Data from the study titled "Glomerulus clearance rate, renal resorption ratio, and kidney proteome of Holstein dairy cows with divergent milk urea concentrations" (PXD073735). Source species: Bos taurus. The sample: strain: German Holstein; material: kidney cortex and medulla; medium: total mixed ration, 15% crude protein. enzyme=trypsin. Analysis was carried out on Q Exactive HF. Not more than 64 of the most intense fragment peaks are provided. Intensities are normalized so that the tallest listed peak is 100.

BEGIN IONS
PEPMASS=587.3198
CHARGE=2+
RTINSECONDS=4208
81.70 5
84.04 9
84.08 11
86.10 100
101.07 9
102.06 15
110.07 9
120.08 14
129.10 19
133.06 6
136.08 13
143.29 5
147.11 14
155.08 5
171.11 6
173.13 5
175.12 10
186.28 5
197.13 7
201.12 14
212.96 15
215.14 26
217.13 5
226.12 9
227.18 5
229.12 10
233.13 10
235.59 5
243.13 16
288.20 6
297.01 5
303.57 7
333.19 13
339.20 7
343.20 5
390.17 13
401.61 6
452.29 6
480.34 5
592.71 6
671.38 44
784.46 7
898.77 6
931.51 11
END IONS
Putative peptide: LEM[Oxidation]IPQIWK (99%)
Formula: C55H88N12O14S
Calculated mass: 1172.6264 Da
Mass error: -1.1 ppm
Explained intensity: 61%
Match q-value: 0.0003
Source protein: Small ribosomal subunit protein mS39 (PTCD3, Q2KI62)
Taxon: Bos taurus
Neutral mass: 1172.625 Da
Order not shown by the fragments: L1-E2, P5-I7
Peak assignments: 84.04 is imm. E-H2O; 84.08 is imm. K-NH3; 86.10 is imm. L/I; 101.07 is imm. Q; 102.06 is imm. E; 129.10 is y1-H2O; 147.11 is y1; 215.14 is a2; 226.12 is PQ internal; 243.13 is b2; 333.19 is y2; 339.20 is IPQ internal; 390.17 is b3; 671.38 is y5; 784.46 is y6; 931.51 is y7